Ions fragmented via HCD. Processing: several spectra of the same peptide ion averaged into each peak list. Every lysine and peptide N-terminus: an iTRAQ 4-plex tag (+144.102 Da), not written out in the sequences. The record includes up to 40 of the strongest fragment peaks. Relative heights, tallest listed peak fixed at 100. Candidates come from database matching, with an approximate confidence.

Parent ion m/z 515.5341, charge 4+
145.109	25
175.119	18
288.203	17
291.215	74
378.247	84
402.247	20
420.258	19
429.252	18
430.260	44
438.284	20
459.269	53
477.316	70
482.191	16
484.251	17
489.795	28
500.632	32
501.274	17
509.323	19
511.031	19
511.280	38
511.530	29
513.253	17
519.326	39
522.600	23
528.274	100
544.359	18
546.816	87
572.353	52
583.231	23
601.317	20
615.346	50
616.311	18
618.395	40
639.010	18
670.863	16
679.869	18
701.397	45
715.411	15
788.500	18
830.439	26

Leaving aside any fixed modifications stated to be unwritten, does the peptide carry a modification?
None to report.

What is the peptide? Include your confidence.
* ISNLEEHNKNDVSK (prob. 99%)

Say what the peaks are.
291.215 [y1], 378.247 [y2], 477.316 [y3], 489.795 [y6++], 546.816 [y7++], 615.346 [y8++], 679.869 [y9++], 601.317 [y13+++], 459.269 [b3], 572.353 [b4], 701.397 [b5], 830.439 [b6], 484.251 [b7++], 528.274 [b11+++], 670.863 [y9-H2O++], 544.359 [a4], 511.031 [precursor-H2O++++], 511.280 [precursor-NH3++++], 616.311 [internal-NKND], 145.109 [whole tag], 511.530 [precursor-NH3++++ isotope]

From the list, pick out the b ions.
b3, b4, b5, b6, b7 and b11.